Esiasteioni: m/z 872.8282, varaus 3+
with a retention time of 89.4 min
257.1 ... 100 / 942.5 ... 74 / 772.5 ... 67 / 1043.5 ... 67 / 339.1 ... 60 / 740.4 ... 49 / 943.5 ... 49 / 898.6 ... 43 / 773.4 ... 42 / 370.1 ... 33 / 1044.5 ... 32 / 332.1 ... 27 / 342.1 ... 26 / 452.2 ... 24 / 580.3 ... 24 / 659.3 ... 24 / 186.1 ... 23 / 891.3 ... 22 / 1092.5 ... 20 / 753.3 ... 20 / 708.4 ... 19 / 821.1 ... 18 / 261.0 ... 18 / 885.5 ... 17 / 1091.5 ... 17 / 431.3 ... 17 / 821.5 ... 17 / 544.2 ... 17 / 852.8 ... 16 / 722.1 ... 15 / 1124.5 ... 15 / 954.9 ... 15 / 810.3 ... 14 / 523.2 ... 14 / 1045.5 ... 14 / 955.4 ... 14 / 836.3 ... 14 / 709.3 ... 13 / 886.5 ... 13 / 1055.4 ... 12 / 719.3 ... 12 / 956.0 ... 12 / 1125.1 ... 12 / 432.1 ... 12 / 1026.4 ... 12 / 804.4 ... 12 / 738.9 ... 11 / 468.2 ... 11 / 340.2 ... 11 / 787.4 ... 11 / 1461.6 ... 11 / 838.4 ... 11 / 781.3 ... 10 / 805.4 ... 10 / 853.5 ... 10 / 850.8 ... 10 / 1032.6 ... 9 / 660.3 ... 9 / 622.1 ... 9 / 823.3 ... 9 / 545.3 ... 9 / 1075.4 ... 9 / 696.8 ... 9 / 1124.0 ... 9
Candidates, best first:
#1 ANALPIQLPIGAEGDLTGIIDLVANK | 99%
PTMs: none; Calculated monoisotopic mass: 2615.4534 Da; Bond coverage: 16 of 25; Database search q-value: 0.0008
Annotation:
* 186.1 = b2
* 257.1 = b3
* 261.0 = y2
* 332.1 = y3
* 342.1 = a4
* 370.1 = b4
* 431.3 = y4
* 544.2 = y5
* 580.3 = b6
* 659.3 = y6
* 660.3 = y6 iso1
* 708.4 = b7
* 722.1 = b15-18^2+
* 772.5 = y7
* 773.4 = y7 iso1
* 787.4 = b16^2+
* 804.4 = b8-17
* 821.5 = b8
* 838.4 = b17^2+
* 885.5 = y8
* 898.6 = y18^2+
* 942.5 = y9
* 943.5 = y9 iso1
* 954.9 = y19^2+
* 1043.5 = y10
* 1044.5 = y10 iso1
* 1075.4 = y21^2+
* 1124.5 = y22^2+

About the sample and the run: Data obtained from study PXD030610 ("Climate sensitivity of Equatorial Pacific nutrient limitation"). Surface-seawater microbial communities were sampled at five major sites along a tropical Pacific transect running from iron-limited to nitrogen-limited waters, alongside nutrient-addition bioassays and fluorescence measurements. The metaproteomes, focused on Prochlorococcus nutrient-stress and photosystem proteins, were compared across the iron-to-nitrogen limitation transition. Recorded for this sample: organism: marine plankton community; material: filtered near-surface seawater particles. The enzyme used for digestion was trypsin. Instrument used: Orbitrap Fusion. The fragment scans are low resolution (about ±0.5 m/z).